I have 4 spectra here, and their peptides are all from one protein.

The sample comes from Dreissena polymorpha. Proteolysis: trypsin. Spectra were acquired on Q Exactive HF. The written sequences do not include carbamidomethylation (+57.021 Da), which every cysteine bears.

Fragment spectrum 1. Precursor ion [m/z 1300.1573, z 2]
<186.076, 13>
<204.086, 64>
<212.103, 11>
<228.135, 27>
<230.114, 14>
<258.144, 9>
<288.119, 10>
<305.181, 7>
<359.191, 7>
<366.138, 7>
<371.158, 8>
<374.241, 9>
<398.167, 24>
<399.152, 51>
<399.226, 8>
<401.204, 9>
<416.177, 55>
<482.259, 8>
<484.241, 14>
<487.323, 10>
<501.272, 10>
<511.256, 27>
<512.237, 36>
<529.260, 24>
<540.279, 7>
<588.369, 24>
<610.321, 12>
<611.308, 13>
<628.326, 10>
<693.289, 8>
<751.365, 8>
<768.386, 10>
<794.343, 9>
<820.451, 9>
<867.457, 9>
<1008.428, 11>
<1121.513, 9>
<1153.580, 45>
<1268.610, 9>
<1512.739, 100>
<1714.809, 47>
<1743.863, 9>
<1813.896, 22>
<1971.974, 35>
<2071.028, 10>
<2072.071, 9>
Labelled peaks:
m/z 374.24: y3 +NLK
m/z 487.32: y4 +L
m/z 588.37: y5 +T
m/z 820.45: y7 +TM
m/z 1153.58: y10 +GFE
m/z 1268.61: y11 +D
m/z 1512.74: y13 +PF
m/z 1714.81: y15 +TT
m/z 1813.90: y16 +V
m/z 1971.97: y18 +GT
m/z 2071.03: y19 +V
m/z 230.11: b2 +QT
m/z 416.18: b4 +AD
m/z 529.26: b5 +I
m/z 628.33: b6 +V
m/z 212.10: b2-H2O
m/z 398.17: b4-H2O
m/z 399.15: b4-NH3
m/z 511.26: b5-H2O
m/z 512.24: b5-NH3
m/z 610.32: b6-H2O
m/z 611.31: b6-NH3
m/z 768.39: b8-H2O
m/z 867.46: b9-H2O
m/z 228.14: int(LN)
m/z 258.14: int(VGT)
m/z 288.12: int(TAD)
m/z 359.19: int(GTVT)
m/z 401.20: int(TADI)
m/z 693.29: int(PFDGFE)
Proposed peptides:
1. QTADIVGTVTTPFDGFETMTLNLK (confident)

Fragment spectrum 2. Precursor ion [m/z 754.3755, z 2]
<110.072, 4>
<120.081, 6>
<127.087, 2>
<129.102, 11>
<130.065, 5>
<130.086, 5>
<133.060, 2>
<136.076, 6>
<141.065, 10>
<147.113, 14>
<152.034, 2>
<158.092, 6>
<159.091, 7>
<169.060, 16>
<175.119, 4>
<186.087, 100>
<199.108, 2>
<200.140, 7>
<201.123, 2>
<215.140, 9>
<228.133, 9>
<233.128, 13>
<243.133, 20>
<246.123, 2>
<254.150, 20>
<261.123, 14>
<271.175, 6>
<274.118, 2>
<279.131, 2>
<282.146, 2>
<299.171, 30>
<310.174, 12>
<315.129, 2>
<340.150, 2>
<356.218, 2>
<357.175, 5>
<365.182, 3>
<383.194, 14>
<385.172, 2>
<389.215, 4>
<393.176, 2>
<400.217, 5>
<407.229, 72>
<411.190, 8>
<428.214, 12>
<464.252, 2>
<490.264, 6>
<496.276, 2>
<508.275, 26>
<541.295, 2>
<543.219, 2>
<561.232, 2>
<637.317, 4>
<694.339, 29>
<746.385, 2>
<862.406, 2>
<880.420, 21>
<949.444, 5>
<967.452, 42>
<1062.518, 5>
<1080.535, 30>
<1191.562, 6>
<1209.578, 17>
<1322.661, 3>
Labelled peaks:
m/z 147.11: y1 +K
m/z 310.17: y2 +Y
m/z 407.23: y3 +P
m/z 508.28: y4 +T
m/z 637.32: y5 +E
m/z 694.34: y6 +G
m/z 880.42: y7 +W
m/z 967.45: y8 +S
m/z 1080.54: y9 +L
m/z 1209.58: y10 +E
m/z 1322.66: y11 +L
m/z 186.09: b2 +AN
m/z 299.17: b3 +L
m/z 428.21: b4 +E
m/z 541.30: b5 +L
m/z 129.10: y1-H2O
m/z 130.09: y1-NH3
m/z 389.22: y3-H2O
m/z 490.26: y4-H2O
m/z 862.41: y7-H2O
m/z 949.44: y8-H2O
m/z 1062.52: y9-H2O
m/z 1191.56: y10-H2O
m/z 169.06: b2-NH3
m/z 282.15: b3-NH3
m/z 411.19: b4-NH3
m/z 158.09: a2
m/z 271.18: a3
m/z 400.22: a4
m/z 199.11: int(TP)
m/z 200.14: int(NL-CO)
m/z 201.12: int(LS)
m/z 215.14: int(LE-CO)
m/z 228.13: int(NL)
m/z 233.13: int(PY-CO)
m/z 243.13: int(LE)
m/z 246.12: int(SW-CO)
m/z 261.12: int(PY)
m/z 274.12: int(SW)
m/z 356.22: int(LEL)
m/z 357.18: int(NLE)
m/z 385.17: int(GETP)
m/z 136.08: imm(Y)
m/z 159.09: imm(W)
Proposed peptides:
1. ANLELSWGETPYK (confident)

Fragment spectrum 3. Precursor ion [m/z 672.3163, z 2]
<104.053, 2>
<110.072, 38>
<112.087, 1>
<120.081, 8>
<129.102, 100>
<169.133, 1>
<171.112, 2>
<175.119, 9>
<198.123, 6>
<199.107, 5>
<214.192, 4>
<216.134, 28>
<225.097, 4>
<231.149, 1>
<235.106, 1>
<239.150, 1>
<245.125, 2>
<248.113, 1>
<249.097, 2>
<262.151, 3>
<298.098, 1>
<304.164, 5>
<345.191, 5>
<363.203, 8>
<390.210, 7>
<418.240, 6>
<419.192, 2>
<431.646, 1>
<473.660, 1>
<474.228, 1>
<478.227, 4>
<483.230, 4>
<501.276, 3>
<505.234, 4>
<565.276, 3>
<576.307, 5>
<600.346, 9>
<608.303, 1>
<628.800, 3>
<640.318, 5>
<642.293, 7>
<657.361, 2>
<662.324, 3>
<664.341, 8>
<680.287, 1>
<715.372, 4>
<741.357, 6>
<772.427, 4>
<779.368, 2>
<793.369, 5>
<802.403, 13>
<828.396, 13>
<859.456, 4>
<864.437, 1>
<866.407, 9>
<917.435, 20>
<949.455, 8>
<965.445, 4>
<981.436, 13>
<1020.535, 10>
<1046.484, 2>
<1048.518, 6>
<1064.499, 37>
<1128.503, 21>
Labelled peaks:
m/z 175.12: y1 +R
m/z 262.15: y2 +S
m/z 418.24: y4 +GV
m/z 565.28: y5 +M[Oxidation]
m/z 664.34: y6 +V
m/z 866.41: y8 +SD
m/z 981.44: y9 +D
m/z 1128.50: y10 +F
m/z 628.80: y11^2 +K
m/z 216.13: b2 +SK
m/z 363.20: b3 +F
m/z 478.23: b4 +D
m/z 680.29: b6 +SD
m/z 245.13: y2-NH3
m/z 501.28: y5-CH4SO
m/z 600.35: y6-CH4SO
m/z 715.37: y7-CH4SO
m/z 802.40: y8-CH4SO
m/z 917.44: y9-CH4SO
m/z 1064.50: y10-CH4SO
m/z 198.12: b2-H2O
m/z 199.11: b2-NH3
m/z 345.19: b3-H2O
m/z 640.32: prec-CH4SO^2
m/z 104.05: imm(M)
m/z 112.09: imm(R-NH3)
m/z 120.08: imm(F)
Proposed peptides:
1. SKFDSDVM[Oxidation]GVSR (confident)

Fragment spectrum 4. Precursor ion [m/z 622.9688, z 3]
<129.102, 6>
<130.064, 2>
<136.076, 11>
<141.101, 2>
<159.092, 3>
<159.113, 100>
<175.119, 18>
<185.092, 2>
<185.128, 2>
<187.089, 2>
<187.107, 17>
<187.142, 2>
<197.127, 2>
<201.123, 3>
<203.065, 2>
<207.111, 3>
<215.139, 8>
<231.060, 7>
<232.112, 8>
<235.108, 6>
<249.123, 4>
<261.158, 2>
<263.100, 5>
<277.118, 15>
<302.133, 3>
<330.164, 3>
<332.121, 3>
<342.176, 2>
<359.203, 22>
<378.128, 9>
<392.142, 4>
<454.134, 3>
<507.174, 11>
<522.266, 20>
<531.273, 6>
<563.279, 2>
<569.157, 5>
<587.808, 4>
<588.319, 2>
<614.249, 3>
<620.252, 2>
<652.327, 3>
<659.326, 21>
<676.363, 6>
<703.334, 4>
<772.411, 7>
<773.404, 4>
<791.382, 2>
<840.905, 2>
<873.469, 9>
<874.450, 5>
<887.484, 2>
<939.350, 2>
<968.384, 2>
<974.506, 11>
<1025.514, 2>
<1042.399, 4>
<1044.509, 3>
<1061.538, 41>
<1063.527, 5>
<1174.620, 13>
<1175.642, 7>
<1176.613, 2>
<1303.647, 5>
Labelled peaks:
m/z 175.12: y1 +R
m/z 359.20: y3 +PS
m/z 522.27: y4 +Y
m/z 659.33: y5 +H
m/z 330.16: y5^2
m/z 772.41: y6 +L
m/z 974.51: y8 +TT
m/z 1061.54: y9 +S
m/z 531.27: y9^2
m/z 1174.62: y10 +I
m/z 587.81: y10^2
m/z 1303.65: y11 +E
m/z 652.33: y11^2
m/z 840.91: y14^2 +DDF
m/z 187.11: b2 +SV
m/z 302.13: b3 +D
m/z 342.18: y3-NH3
m/z 1044.51: y9-NH3
m/z 159.11: a2
m/z 185.09: int(PS)
m/z 187.14: int(TL-CO)
m/z 197.13: int(TL-H2O)
m/z 201.12: int(IS)
m/z 203.07: int(DD-CO)
m/z 215.14: int(TL)
m/z 231.06: int(DD)
m/z 235.11: int(DF-CO)
m/z 249.12: int(FE-CO)
m/z 263.10: int(DF)
m/z 277.12: int(FE)
m/z 378.13: int(DDF)
m/z 392.14: int(DFE)
m/z 507.17: int(DDFE)
m/z 136.08: imm(Y)
Proposed peptides:
1. SVDDFEISTTLHYPSR (confident)

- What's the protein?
  Uncharacterized protein (DPMN_105037, A0A9D4HGB3).

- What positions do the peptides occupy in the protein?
  SVDDFEISTTLHYPSR (207-222), QTADIVGTVTTPFDGFETMTLNLK (323-346), ANLELSWGETPYK (589-601), SKFDSDVMGVSR (746-757).

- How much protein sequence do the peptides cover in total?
  Of 857 residues, they cover 65 (8%).